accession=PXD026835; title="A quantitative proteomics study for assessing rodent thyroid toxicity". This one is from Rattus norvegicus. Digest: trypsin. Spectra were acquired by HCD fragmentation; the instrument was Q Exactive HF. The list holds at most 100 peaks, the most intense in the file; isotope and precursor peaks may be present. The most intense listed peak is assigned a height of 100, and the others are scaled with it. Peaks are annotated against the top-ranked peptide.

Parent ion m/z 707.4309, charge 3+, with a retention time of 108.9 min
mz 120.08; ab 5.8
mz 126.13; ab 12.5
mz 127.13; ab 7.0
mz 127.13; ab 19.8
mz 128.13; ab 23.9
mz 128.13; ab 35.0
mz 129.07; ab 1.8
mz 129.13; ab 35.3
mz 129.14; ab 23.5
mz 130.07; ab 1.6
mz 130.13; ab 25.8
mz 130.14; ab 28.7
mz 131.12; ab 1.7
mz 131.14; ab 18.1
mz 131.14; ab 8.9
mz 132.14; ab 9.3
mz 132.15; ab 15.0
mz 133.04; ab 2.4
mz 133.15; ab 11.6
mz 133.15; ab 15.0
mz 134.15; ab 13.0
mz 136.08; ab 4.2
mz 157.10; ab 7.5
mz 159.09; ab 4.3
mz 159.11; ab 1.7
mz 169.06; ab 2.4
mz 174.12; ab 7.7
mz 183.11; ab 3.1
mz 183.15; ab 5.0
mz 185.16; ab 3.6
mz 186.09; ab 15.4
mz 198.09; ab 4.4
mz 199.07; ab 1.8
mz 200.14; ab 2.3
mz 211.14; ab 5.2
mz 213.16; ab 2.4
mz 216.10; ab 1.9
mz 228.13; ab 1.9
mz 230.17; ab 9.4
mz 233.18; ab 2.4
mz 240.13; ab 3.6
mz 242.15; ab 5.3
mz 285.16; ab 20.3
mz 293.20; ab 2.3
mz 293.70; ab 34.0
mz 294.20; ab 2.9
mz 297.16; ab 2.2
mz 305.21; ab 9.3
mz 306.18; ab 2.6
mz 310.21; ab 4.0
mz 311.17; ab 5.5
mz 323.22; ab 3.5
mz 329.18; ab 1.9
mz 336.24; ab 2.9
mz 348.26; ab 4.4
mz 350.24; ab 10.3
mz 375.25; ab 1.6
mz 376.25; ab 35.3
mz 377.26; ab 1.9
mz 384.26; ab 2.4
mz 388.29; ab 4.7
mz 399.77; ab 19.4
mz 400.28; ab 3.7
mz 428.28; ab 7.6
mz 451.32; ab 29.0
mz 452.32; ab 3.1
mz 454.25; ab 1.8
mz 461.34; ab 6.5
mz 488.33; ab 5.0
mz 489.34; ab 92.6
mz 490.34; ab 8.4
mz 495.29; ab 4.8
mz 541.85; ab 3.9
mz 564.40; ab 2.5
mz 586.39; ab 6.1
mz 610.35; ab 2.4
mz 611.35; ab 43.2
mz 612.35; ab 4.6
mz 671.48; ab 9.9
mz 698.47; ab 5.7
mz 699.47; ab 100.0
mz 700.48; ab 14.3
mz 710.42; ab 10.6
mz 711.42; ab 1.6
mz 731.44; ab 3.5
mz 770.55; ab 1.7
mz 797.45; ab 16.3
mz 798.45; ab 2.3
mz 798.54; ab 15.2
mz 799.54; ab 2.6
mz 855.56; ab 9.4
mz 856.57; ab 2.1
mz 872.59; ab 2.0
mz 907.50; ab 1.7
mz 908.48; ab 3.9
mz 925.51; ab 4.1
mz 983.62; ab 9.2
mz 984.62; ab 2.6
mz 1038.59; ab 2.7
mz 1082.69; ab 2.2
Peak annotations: 126.13 [reporter ion] | 127.13 [reporter ion] | 127.13 [reporter ion] | 128.13 [reporter ion] | 128.13 [reporter ion] | 129.13 [reporter ion] | 129.14 [reporter ion] | 130.13 [reporter ion] | 130.14 [reporter ion] | 131.14 [reporter ion] | 131.14 [reporter ion] | 132.14 [reporter ion] | 132.15 [reporter ion] | 133.04 [immonium C(cam)] | 133.15 [reporter ion] | 133.15 [reporter ion] | 134.15 [reporter ion] | 157.10 [internal VG] | 183.15 [internal IP-CO] | 185.16 [internal IV-CO] | 186.09 [internal GQ] | 198.09 [internal QS-H2O] | 200.14 [internal QV-CO] | 211.14 [internal IP] | 213.16 [internal IV] | 216.10 [internal QS] | 228.13 [internal QV] | 242.15 [internal LQ] | 285.16 [internal VGQ] | 305.21 [cleaved tag] | 306.18 [y2++] | 310.21 [internal PIV] | 311.17 [internal LQS-H2O] | 329.18 [internal LQS] | 348.26 [a1] | 376.25 [b1] | 377.26 [b1 M+1] | 451.32 [y1] | 452.32 [y1 M+1] | 454.25 [y5-H2O++] | 461.34 [a2] | 489.34 [b2] | 490.34 [b2 M+1] | 495.29 [internal PIVGQ] | 586.39 [b3] | 611.35 [y2] | 612.35 [y2 M+1] | 671.48 [a4] | 699.47 [b4] | 700.48 [b4 M+1] | 710.42 [y3] | 711.42 [y3 M+1] | 770.55 [a5] | 797.45 [y4] | 798.45 [y4 M+1] | 798.54 [b5] | 799.54 [b5 M+1] | 855.56 [b6] | 856.57 [b6 M+1] | 907.50 [y5-H2O] | 908.48 [y5-NH3] | 925.51 [y5] | 983.62 [b7] | 984.62 [b7 M+1] | 1038.59 [y6] | 1082.69 [b8]
Leading candidate: [TMTpro]-AIPIVGQVLQSVC[Carbamidomethyl]K[TMTpro]
Confidence in the match: near certain, 99%
Mods: a TMTpro tag on the N-terminus, carbamidomethylation on C13 and a TMTpro tag on K14
Elemental formula: C83[13C]14H168N20[15N]4O25S
Mass error: +1.2 ppm
Cleavages seen: 13 of 13
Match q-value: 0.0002
Organism: Rattus norvegicus
Precursor neutral mass: 2119.271 Da